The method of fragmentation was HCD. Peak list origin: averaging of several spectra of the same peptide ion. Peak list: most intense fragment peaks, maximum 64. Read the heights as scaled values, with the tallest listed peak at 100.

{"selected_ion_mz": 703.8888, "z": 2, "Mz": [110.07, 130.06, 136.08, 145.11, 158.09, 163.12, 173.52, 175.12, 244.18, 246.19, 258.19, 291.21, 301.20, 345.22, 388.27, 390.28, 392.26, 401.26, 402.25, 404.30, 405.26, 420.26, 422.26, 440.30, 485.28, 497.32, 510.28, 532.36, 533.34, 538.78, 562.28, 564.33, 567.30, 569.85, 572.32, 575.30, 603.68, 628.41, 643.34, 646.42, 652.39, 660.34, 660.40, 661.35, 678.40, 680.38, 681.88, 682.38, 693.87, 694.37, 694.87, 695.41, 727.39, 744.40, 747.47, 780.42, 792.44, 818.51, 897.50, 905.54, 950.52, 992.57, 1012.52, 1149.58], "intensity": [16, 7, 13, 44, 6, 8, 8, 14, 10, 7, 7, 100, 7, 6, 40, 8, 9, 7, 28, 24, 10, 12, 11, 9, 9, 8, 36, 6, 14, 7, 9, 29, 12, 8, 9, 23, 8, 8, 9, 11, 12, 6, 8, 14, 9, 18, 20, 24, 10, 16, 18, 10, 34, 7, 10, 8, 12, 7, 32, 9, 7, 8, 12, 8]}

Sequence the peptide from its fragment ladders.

Charge 2+ and m/z 703.8888 put the neutral mass of the precursor at 1405.763 Da.

y series, reading in from the C-terminus, initial value water plus a proton (19.018):
y1 291.21: +272.19 = K(+144.10)
y2 404.30: +113.09 = L/I
y(n) 564.33: +160.03 = a gap consistent with C + G
y(n) 727.39: +163.06 = Y
y(n) 897.50: +170.11 = a gap consistent with A + V, or G + L/I
y(n) 1012.52: +115.02 = D
y(n) 1149.58: +137.06 = H
Last y ion to MH+: 257.19 = L/I with the terminal +144.10

b ions in order from the N-terminus, measured from a proton (1.007):
b1 258.19: +257.18 = L/I with the terminal +144.10
b3 510.28: +252.09 = a gap consistent with D + H
b4 567.30: +57.02 = G
b5 680.38: +113.08 = L/I

From these steps alone: (itraq4)-LHDGLY[gap 160.03]LK(itraq4). Leu and Ile weigh the same, so both are written L.

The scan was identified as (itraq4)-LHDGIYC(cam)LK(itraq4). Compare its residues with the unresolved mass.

- C(cam): calculated 160.031, observed 160.03
Calculated mass 1405.763 Da; observed 1405.763 Da.

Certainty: 0.99
Matched peaks:
291.21  y1
145.11  cleaved tag
510.28  b3
727.39  y4
897.50  y6
564.33  y3
404.30  y2
575.30  y8++
680.38  b5
110.07  imm(H)
136.08  imm(Y)
652.39  a5
567.30  b4
1012.52  y7
1149.58  y8
258.19  b1